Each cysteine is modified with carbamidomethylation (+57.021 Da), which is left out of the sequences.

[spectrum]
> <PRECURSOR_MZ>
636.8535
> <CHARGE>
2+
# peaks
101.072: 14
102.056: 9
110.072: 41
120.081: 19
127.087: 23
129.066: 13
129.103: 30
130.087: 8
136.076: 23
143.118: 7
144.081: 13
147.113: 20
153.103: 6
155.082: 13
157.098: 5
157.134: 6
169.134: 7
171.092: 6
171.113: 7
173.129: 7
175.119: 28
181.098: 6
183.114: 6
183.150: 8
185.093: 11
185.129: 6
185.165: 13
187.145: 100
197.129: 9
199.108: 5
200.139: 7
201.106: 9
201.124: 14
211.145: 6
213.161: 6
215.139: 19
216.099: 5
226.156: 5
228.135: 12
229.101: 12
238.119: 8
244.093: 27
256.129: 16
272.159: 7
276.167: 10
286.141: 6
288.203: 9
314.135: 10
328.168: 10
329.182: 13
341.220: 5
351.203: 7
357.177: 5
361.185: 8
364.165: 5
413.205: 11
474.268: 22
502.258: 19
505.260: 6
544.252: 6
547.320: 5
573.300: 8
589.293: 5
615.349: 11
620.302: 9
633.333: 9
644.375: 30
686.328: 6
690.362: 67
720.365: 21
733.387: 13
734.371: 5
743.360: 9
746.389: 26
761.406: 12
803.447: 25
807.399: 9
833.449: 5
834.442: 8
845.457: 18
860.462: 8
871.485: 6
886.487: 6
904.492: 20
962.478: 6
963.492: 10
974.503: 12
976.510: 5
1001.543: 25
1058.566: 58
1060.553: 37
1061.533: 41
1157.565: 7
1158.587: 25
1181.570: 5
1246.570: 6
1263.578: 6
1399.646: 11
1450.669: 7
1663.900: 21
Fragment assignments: 147.113 y1, 633.333 y5, 690.362 y6, 803.447 y7, 904.492 y8, 1001.543 y9, 1058.566 y10, 215.139 b2, 272.159 b3, 129.103 y1-H2O, 130.087 y1-NH3, 886.487 y8-H2O, 197.129 b2-H2O, 351.203 b4-H2O, 187.145 a2, 238.119 internal GPT-H2O, 256.129 internal GPT, 101.072 immonium Q
Rank 1: TIGPTLGMQNIK
Confidence: 0.99
Molecular formula: C55H97N15O17S
Precursor mass error: +1.3 ppm
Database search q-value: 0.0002
Organism: Enterobacter cloacae

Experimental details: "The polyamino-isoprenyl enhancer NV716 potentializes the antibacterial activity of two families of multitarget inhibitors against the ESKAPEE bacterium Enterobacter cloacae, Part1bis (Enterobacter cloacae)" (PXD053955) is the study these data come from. The sample is from Enterobacter cloacae. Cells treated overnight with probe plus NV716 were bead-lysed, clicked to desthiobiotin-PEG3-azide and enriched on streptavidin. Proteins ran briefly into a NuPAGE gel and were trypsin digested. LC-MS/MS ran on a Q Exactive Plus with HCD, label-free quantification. Recorded for this sample: strain: ATCC 23355; material: cell lysate; extract: streptavidin enrichment of click-labelled proteins. Digested with trypsin. The mass spectrometer was Q Exactive Plus. Peaks come from MaxQuant's processed lists, in which most multiply charged fragments are given as 1+.